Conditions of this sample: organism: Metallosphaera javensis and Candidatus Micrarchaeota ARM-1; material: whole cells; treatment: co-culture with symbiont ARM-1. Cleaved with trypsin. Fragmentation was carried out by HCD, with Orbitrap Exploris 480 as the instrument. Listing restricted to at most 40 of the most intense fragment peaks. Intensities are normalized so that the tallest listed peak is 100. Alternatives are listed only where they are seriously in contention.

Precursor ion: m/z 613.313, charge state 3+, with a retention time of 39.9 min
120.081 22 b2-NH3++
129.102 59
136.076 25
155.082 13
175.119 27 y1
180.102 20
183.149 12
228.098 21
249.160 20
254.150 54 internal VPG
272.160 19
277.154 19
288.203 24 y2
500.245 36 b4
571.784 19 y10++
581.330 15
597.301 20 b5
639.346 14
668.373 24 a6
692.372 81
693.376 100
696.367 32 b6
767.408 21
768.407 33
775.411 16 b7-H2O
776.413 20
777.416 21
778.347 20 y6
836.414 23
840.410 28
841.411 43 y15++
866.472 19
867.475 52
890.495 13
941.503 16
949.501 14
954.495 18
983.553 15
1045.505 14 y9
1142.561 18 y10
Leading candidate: RVEDPVPGPIC[Carbamidomethyl]TNDLR
ID confidence: very strong
PTMs: carbamidomethylation on C11
Chemical formula: C77H128N24O26S
Calculated monoisotopic mass: 1836.9152 Da
Matched intensity: 34%
Backbone bonds with an ion: 8 of 15
Measured neutral mass: 1836.917 Da
Order taken from the database: V2-D4, G8-I10, C11-D14